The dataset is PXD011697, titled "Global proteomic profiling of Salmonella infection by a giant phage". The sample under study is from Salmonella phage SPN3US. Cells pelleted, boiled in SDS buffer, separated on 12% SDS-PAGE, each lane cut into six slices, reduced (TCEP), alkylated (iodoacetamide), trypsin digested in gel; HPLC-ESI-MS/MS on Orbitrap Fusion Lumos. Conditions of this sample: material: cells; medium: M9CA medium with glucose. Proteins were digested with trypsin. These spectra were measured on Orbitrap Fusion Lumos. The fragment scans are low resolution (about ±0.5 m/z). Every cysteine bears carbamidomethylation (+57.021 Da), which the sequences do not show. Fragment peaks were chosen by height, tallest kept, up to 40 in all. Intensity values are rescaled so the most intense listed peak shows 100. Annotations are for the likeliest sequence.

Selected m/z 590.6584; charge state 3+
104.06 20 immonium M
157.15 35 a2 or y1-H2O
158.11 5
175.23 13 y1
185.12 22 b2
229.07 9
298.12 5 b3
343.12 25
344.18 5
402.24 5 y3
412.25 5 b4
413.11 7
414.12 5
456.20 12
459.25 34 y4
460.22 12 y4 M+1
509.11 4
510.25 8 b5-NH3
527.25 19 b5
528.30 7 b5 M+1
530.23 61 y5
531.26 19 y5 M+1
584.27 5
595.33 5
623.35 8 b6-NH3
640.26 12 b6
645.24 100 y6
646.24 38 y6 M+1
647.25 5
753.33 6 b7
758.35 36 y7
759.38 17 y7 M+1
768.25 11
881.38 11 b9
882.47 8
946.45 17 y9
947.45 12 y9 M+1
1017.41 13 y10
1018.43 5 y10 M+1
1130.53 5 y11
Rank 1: AIINDILAGMLDAGQVR
Confidence: 0.99
Modified residues: none
Formula: C76H132N22O24S
Theoretical neutral mass: 1768.9506 Da
Share of listed intensity explained: 84%